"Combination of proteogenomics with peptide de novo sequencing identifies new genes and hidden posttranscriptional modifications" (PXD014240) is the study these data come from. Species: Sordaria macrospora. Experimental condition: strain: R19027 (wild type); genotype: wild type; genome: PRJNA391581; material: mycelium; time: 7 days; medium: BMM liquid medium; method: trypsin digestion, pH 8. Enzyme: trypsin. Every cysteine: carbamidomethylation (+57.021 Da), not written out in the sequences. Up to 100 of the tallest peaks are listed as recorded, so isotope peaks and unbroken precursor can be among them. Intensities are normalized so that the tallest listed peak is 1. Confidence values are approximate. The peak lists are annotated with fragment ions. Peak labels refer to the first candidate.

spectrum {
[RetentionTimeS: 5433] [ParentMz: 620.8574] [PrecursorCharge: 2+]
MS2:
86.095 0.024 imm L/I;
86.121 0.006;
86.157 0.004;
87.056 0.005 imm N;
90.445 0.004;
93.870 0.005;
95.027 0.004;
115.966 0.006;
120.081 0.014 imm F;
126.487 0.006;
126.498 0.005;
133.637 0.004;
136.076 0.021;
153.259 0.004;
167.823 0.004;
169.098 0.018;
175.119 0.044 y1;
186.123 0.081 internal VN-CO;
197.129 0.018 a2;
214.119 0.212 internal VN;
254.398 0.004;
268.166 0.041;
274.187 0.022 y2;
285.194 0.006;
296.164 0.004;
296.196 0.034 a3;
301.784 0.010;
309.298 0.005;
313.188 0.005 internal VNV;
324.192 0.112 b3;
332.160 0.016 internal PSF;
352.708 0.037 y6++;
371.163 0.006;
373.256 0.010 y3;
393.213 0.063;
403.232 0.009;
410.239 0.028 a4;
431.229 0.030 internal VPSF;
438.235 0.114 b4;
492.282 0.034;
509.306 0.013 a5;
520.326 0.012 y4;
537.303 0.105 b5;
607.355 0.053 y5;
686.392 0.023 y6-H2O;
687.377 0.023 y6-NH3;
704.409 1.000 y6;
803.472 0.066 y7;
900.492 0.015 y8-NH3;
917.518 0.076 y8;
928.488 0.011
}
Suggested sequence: (-17.03)-QIVNVPSFVVR
Estimated confidence: 0.99
Modified residues: cyclisation to pyroglutamate on the N-terminus
Molecular formula: C58H93N15O15
Theoretical neutral mass: 1239.6976 Da
Precursor error: +2.2 ppm
Protein: 40S ribosomal protein S9 (SMACR_05394, A0A8S8ZKU2)
Location: 137-147
Observed mass: 1239.700 Da
Order not shown by the fragments: Q1-V3